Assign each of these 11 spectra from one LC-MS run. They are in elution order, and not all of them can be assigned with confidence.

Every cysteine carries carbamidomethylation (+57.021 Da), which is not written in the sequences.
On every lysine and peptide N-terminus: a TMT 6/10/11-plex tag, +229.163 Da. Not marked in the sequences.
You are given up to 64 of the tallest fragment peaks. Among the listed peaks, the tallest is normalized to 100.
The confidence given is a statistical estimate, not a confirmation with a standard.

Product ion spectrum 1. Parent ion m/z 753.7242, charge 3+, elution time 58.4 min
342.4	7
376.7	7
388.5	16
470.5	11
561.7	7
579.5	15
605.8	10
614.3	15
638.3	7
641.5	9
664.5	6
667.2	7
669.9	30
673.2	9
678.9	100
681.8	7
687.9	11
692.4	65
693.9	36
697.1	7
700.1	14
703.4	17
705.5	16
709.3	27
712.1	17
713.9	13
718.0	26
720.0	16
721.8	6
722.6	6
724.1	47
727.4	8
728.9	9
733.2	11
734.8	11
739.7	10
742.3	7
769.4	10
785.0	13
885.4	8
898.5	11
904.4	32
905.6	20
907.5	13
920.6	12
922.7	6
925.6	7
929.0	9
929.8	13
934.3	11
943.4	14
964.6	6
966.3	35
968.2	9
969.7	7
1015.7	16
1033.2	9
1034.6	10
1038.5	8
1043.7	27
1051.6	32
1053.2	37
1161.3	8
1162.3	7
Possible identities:
#1 VSYIPDEQIAQGPEN[+0.9840]GRR (prob. 0.40)
Measured neutral mass: 2258.151 Da
Annotation: 579.5 b3; 692.4 b4; 769.4 y7-NH3; 904.4 b6; 905.6 b6 iso1; 922.7 y16++; 966.3 y17++

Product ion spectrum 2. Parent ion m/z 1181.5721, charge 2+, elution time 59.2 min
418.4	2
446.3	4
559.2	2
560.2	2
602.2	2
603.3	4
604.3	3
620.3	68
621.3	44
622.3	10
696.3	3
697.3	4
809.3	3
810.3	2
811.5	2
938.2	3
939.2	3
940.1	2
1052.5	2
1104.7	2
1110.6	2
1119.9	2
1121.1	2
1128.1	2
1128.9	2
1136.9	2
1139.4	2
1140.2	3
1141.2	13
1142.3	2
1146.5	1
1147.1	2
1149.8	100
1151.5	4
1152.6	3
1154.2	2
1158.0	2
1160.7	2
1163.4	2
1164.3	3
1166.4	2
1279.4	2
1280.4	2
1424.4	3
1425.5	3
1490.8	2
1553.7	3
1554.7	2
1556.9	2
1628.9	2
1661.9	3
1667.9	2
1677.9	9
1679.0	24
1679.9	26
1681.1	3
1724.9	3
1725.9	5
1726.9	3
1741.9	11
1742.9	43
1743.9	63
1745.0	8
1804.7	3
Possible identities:
#1 SELHIENLN[+0.9840]M[+15.9949]EADPGQYR (prob. 0.55)
#2 SELHIEN[+0.9840]LNM[+15.9949]EADPGQYR (prob. 0.10)
#3 SELHIENLNM[+15.9949]EADPGQYR via the M+1 peak (prob. 0.10)
Measured neutral mass: 2361.130 Da
Annotation (first sequence): 446.3 b2; 559.2 b3; 603.3 y5-NH3; 620.3 y5; 696.3 b4; 809.3 b5; 1424.4 y12; 1553.7 y13; 1554.7 y13 iso1; 1724.9 b13-H2O; 1725.9 b13-NH3; 1726.9 b13-NH3 iso1; 1742.9 b13

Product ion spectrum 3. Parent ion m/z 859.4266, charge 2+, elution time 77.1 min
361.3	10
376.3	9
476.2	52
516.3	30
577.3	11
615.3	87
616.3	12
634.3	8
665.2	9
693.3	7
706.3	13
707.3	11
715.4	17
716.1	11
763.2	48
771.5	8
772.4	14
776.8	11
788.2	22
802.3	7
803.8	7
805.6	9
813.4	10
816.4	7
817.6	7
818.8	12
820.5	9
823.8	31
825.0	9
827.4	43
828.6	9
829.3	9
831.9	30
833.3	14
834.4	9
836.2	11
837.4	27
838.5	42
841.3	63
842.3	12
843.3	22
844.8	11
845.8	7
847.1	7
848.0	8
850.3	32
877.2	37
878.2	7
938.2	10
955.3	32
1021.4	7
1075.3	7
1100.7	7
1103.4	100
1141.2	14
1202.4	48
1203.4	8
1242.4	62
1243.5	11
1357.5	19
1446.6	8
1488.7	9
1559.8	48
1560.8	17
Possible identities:
#1 MDTGENPEVPFPR (prob. 0.99)
Formula: C72[13C]4H117N18[15N]O24S; Measured neutral mass: 1716.839 Da; Cleavage: one end was not made by the enzyme
Annotation: 361.3 b1; 476.2 b2; 516.3 y4; 577.3 b3; 615.3 y5; 634.3 b4; 763.2 b5; 841.3 y7; 842.3 y7 iso1; 850.3 p-H2O++; 877.2 b6; 878.2 b6 iso1; 955.3 y8; 1075.3 a8; 1103.4 b8; 1141.2 y10; 1202.4 b9; 1203.4 b9 iso1; 1242.4 y11; 1243.5 y11 iso1; 1357.5 y12; 1446.6 b11

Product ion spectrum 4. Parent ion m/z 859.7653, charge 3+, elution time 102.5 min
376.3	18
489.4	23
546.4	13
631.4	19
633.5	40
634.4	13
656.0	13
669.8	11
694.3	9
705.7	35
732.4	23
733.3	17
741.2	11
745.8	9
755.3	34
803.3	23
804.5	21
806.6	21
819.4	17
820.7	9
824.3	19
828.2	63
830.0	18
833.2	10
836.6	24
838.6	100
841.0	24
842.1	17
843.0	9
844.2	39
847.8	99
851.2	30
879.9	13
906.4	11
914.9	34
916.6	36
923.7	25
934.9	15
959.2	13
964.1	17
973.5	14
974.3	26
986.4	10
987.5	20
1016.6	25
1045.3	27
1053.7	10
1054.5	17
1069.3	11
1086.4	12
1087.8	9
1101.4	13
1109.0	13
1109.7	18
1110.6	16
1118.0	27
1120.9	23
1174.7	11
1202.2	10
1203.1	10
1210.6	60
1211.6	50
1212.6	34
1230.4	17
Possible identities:
#1 IQCPNQGCEAVYSSVSGLK, carrying a sodium ion in place of a proton (+21.982 Da) at an undetermined site (prob. 0.90)
Measured neutral mass: 2576.274 Da
Annotation: 376.3 y1; 489.4 y2; 546.4 y3; 631.4 b3; 633.5 y4; 634.4 y4 iso1; 669.8 b9++; 705.7 b10++; 732.4 y5; 755.3 b11++; 819.4 y6; 836.6 b12++; 879.9 b13++; 906.4 y7; 923.7 b14++; 974.3 y16++; 1016.6 b16++; 1118.0 y18++

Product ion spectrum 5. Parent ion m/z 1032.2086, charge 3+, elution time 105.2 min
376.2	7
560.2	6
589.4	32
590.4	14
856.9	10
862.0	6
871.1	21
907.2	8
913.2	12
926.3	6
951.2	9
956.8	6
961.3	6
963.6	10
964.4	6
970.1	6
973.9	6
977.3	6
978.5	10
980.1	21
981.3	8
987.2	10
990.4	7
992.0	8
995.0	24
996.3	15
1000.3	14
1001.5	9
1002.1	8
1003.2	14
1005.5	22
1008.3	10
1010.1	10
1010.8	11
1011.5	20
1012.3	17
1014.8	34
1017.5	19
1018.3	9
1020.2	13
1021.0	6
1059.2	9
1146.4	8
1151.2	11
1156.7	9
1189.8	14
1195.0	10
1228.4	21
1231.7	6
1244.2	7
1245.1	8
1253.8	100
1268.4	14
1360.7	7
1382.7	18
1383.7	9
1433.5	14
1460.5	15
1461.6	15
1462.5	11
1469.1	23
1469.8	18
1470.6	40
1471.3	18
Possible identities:
#1 TTQFSCTLGEKFEETTADGR[+0.9840]K (prob. 0.20)
#2 TTQFSCTLGEKFEETTADGRK via the M+1 peak (prob. 0.20)
#3 TTQ[+0.9840]FSCTLGEKFEETTADGRK (prob. 0.10)
Measured neutral mass: 3093.604 Da
Annotation (first sequence): 376.2 y1; 560.2 b3; 856.9 b11++; 862.0 y11-H2O++; 871.1 y11++; 978.5 y7; 995.0 b13++; 1021.0 y14++; 1059.2 b14++; 1151.2 y16++ or b16-H2O++; 1195.0 y17++; 1244.2 b18-H2O++; 1268.4 y18++; 1382.7 y20++

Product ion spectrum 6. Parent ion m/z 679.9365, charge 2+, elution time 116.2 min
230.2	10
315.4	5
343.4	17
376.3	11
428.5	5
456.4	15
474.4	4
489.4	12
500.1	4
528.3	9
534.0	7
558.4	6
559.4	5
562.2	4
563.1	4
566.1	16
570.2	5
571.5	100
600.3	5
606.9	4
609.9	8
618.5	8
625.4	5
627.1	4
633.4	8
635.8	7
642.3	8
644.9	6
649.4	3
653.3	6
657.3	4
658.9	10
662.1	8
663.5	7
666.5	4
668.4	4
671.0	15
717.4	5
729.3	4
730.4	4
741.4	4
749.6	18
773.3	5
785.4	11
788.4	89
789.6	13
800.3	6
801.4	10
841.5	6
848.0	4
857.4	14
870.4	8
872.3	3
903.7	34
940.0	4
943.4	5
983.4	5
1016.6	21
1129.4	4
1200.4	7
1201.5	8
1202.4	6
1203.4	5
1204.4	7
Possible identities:
#1 LIN[+0.9840]AVELK (prob. 0.98)
Formula: C57[13C]8H113N11[15N]2O17; Measured neutral mass: 1357.858 Da
Annotation: 315.4 a1; 343.4 b1; 376.3 y1; 456.4 b2; 489.4 y2; 571.5 b3; 618.5 y3; 625.4 b4-NH3; 671.0 p-H2O++; 717.4 y4; 741.4 b5; 788.4 y5; 789.6 y5 iso1; 903.7 y6; 1016.6 y7

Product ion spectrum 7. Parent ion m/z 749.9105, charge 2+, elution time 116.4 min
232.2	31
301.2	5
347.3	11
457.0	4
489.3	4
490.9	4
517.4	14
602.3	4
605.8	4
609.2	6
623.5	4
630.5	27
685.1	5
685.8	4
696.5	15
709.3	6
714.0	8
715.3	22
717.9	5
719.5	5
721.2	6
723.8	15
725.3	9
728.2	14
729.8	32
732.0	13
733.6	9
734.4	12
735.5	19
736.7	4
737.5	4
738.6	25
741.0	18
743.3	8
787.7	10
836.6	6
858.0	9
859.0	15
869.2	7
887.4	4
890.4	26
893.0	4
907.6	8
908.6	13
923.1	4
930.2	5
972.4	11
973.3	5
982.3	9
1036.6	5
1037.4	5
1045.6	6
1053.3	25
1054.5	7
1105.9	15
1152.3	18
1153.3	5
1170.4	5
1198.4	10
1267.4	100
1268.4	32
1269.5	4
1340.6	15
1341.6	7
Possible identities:
#1 ASELLFYVN[+0.9840]GR (prob. 0.99)
Formula: C66[13C]4H108N15[15N]O20; Measured neutral mass: 1497.806 Da
Annotation: 232.2 y2; 301.2 b1; 347.3 y3; 489.3 a3; 517.4 b3; 602.3 a4; 609.2 y5; 630.5 b4; 741.0 p-H2O++; 743.3 b5; 869.2 y7; 890.4 b6; 982.3 y8; 1053.3 b7; 1054.5 b7 iso1; 1198.4 y10; 1267.4 b9; 1268.4 b9 iso1

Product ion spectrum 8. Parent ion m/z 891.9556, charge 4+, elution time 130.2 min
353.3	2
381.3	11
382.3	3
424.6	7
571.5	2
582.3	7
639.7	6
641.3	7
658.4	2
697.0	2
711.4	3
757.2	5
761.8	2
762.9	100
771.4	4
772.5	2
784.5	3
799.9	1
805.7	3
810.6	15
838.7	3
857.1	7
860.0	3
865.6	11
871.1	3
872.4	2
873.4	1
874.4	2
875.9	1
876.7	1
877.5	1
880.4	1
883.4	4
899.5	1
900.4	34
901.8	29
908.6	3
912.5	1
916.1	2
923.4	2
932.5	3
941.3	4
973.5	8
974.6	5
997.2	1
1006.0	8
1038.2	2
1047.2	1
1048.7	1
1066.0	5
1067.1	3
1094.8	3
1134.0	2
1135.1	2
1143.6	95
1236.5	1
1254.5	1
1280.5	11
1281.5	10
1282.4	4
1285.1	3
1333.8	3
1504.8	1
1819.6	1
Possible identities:
#1 LLDSLEPPGEPGPSTN[+0.9840]IPENDTVDGREEK (prob. 0.50)
#2 LLDSLEPPGEPGPSTNIPEN[+0.9840]DTVDGREEK (prob. 0.20)
Measured neutral mass: 3563.793 Da
Annotation (first sequence): 771.4 b5; 772.5 b5 iso1; 865.6 y13++; 900.4 b6; 1066.0 y17++; 1134.0 y19-H2O++; 1280.5 b10; 1281.5 b10 iso1; 1285.1 y22++

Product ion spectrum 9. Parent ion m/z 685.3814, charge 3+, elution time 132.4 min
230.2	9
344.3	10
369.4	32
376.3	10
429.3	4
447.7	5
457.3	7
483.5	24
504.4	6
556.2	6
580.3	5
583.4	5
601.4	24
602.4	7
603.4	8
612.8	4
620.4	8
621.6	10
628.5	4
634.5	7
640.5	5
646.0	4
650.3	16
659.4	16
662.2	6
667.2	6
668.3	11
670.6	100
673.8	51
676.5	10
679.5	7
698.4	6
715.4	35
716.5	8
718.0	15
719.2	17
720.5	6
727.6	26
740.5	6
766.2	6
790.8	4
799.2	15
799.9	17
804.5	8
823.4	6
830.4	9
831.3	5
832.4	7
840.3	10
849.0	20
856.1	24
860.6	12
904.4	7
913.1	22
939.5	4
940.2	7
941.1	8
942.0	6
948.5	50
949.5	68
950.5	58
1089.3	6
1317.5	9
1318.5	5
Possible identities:
#1 NIYVLQELDNPGAK with a sodium ion in place of a proton (+21.982 Da); the site is not settled (prob. 0.90)
Measured neutral mass: 2053.122 Da
Annotation: 344.3 b1; 376.3 y1; 457.3 b2; 483.5 y7++; 504.4 y3; 583.4 y4-H2O; 601.4 y4; 620.4 b3; 659.4 y10-H2O++; 668.3 y10++; 670.6 b9++; 698.4 y5-NH3; 715.4 y5; 716.5 y5 iso1; 718.0 y11++; 727.6 b10++; 799.9 y12++; 840.3 b13++; 856.1 y13++; 948.5 y7-NH3

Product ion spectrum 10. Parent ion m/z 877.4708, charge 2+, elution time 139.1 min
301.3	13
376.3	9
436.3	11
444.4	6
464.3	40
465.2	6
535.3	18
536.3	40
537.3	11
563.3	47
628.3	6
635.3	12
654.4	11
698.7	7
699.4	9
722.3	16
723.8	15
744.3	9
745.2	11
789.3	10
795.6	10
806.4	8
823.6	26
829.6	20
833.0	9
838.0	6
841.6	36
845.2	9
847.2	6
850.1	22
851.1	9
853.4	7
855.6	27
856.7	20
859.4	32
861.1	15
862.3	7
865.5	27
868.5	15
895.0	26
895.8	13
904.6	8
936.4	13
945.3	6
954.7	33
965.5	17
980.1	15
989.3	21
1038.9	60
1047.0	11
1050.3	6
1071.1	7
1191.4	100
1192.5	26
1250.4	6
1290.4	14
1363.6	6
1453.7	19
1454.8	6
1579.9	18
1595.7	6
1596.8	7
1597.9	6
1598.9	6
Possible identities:
#1 AYVPEFNSLLTDR (prob. 0.99)
Formula: C77[13C]4H125N18[15N]O24; Measured neutral mass: 1752.927 Da; Cleavage: one end was not made by the enzyme
Annotation: 301.3 b1; 436.3 a2; 464.3 b2; 465.2 b2 iso1; 535.3 a3; 563.3 b3; 868.5 p-H2O++; 936.4 b6; 965.5 y8; 1453.7 y12; 1454.8 y12 iso1; 1579.9 b12

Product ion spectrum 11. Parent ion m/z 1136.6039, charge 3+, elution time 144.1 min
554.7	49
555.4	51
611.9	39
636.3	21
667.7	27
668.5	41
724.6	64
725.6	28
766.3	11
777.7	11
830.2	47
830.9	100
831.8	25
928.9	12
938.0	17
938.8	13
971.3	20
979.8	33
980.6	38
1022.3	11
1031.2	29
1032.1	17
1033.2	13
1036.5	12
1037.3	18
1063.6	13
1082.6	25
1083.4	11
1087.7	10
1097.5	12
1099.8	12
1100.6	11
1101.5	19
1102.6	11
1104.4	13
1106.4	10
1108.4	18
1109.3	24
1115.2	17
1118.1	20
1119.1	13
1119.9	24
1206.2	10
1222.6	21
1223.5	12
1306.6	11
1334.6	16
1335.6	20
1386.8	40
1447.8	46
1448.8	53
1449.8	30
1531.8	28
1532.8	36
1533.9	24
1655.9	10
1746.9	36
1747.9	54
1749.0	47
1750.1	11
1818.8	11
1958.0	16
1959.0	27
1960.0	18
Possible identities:
#1 SFGDKDLILPN[+0.9840]GGTPAGTSSPASSSSLLNR via the M+2 peak (prob. 0.80)
Measured neutral mass: 3406.790 Da (M+2 peak)
Annotation: 554.7 b6++; 636.3 b4; 724.6 b9++; 766.3 y16++; 830.9 b11++; 938.0 b14++; 979.8 y21++; 1022.3 b16++; 1036.5 y22++; 1101.5 y11-NH3 or b18++; 1306.6 y13; 1447.8 b9; 1531.8 y16; 1746.9 y19; 1959.0 y21; 1960.0 y21 iso1

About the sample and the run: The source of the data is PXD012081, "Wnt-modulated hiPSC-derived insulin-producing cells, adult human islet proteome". Organism: Homo sapiens. Conditions of this sample: run type: fraction series; material: hiPSC-derived pancreatic endocrine cells and adult pancreatic islets (mixed in TMT pool); extract: basic pH reversed-phase peptide fraction. Proteins were digested with trypsin. Precursors were fragmented using CID; instrument: Orbitrap Fusion. Low-resolution MS/MS; allow 0.5 m/z on fragment masses.